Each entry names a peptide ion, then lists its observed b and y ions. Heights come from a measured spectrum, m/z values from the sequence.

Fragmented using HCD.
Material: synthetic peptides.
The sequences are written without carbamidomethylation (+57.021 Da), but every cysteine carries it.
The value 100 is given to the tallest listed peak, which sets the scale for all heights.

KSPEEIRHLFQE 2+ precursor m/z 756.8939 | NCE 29
x = 148.060 int = 2 ann = y1,
x = 216.134 int = 10 ann = b2,
x = 276.119 int = 10 ann = y2,
x = 423.187 int = 8 ann = y3,
x = 442.230 int = 1 ann = b4,
x = 489.262 int = 1 ann = b8²⁺,
x = 536.283 int = 3 ann = y8²⁺,
x = 545.804 int = 5 ann = b9²⁺,
x = 571.272 int = 1 ann = b5,
x = 600.804 int = 2 ann = y9²⁺,
x = 619.338 int = 17 ann = b10²⁺,
x = 649.330 int = 100 ann = y10²⁺,
x = 673.330 int = 5 ann = y5,
x = 683.367 int = 19 ann = b11²⁺,
x = 692.846 int = 32 ann = y11²⁺,
x = 829.432 int = 9 ann = y6,
x = 840.457 int = 4 ann = b7,
x = 942.516 int = 11 ann = y7,
x = 977.516 int = 3 ann = b8,
x = 1071.558 int = 8 ann = y8,
x = 1090.600 int = 7 ann = b9,
x = 1200.601 int = 5 ann = y9,
x = 1237.669 int = 6 ann = b10,
x = 1297.654 int = 30 ann = y10,
x = 1384.686 int = 11 ann = y11

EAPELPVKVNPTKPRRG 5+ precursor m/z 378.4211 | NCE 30
x = 201.087 int = 5 ann = b2,
x = 243.151 int = 4 ann = y4²⁺,
x = 271.168 int = 10 ann = y7³⁺,
x = 307.198 int = 6 ann = y5²⁺,
x = 342.205 int = 3 ann = y9³⁺,
x = 357.722 int = 14 ann = y6²⁺,
x = 384.904 int = 14 ann = y10³⁺,
x = 406.248 int = 46 ann = y7²⁺,
x = 417.926 int = 12 ann = y11³⁺,
x = 427.182 int = 6 ann = b4,
x = 450.277 int = 63 ann = y12³⁺,
x = 463.270 int = 43 ann = y8²⁺,
x = 485.294 int = 5 ann = y4,
x = 487.972 int = 4 ann = y13³⁺,
x = 512.804 int = 70 ann = y9²⁺,
x = 576.852 int = 100 ann = y10²⁺,
x = 626.386 int = 39 ann = y11²⁺,
x = 674.912 int = 19 ann = y12²⁺,
x = 811.490 int = 4 ann = y7

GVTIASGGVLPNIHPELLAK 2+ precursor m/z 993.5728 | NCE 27
x = 218.150 int = 16 ann = y2,
x = 258.145 int = 39 ann = b3,
x = 331.234 int = 10 ann = y3,
x = 371.229 int = 15 ann = b4,
x = 442.266 int = 15 ann = b5,
x = 529.298 int = 10 ann = b6,
x = 643.341 int = 9 ann = b8,
x = 670.413 int = 39 ann = y6,
x = 742.409 int = 26 ann = b9,
x = 772.943 int = 15 ann = y15²⁺,
x = 807.472 int = 17 ann = y7,
x = 808.462 int = 22 ann = y16²⁺,
x = 855.493 int = 28 ann = b10,
x = 915.528 int = 11 ann = y18²⁺,
x = 1131.652 int = 100 ann = y10,
x = 1244.736 int = 47 ann = y11,
x = 1316.732 int = 22 ann = b14,
x = 1400.826 int = 31 ann = y13,
x = 1457.848 int = 23 ann = y14,
x = 1544.880 int = 31 ann = y15,
x = 1615.917 int = 19 ann = y16

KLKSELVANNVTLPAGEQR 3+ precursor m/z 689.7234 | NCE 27
x = 175.119 int = 3 ann = y1,
x = 242.186 int = 2 ann = b2,
x = 303.178 int = 4 ann = y2,
x = 329.169 int = 27 ann = y6²⁺,
x = 370.281 int = 1 ann = b3,
x = 385.711 int = 4 ann = y7²⁺,
x = 399.758 int = 1 ann = b7²⁺,
x = 489.242 int = 4 ann = y4,
x = 492.298 int = 3 ann = b9²⁺,
x = 549.319 int = 24 ann = b10²⁺,
x = 560.279 int = 17 ann = y5,
x = 586.356 int = 1 ann = b5,
x = 598.854 int = 15 ann = b11²⁺,
x = 649.377 int = 8 ann = b12²⁺,
x = 657.331 int = 100 ann = y6,
x = 699.440 int = 5 ann = b6,
x = 705.919 int = 9 ann = b13²⁺,
x = 770.416 int = 16 ann = y7,
x = 798.508 int = 9 ann = b7,
x = 869.545 int = 5 ann = b8,
x = 871.463 int = 63 ann = y8,
x = 970.532 int = 6 ann = y9,
x = 983.588 int = 2 ann = b9,
x = 1084.575 int = 2 ann = y10,
x = 1097.631 int = 6 ann = b10,
x = 1196.700 int = 2 ann = b11,
x = 1297.747 int = 1 ann = b12,
x = 1410.832 int = 1 ann = b13

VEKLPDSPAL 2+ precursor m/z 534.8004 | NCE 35
x = 132.102 int = 42 ann = y1,
x = 203.139 int = 16 ann = y2,
x = 229.118 int = 44 ann = b2,
x = 300.192 int = 100 ann = y3,
x = 341.692 int = 2 ann = b6²⁺,
x = 357.213 int = 17 ann = b3,
x = 385.208 int = 13 ann = b7²⁺,
x = 387.224 int = 20 ann = y4,
x = 433.735 int = 19 ann = b8²⁺,
x = 470.297 int = 66 ann = b4,
x = 567.350 int = 11 ann = b5,
x = 599.304 int = 64 ann = y6,
x = 682.377 int = 5 ann = b6,
x = 712.388 int = 18 ann = y7,
x = 769.409 int = 66 ann = b7,
x = 840.483 int = 51 ann = y8,
x = 937.499 int = 15 ann = b9,
x = 969.525 int = 23 ann = y9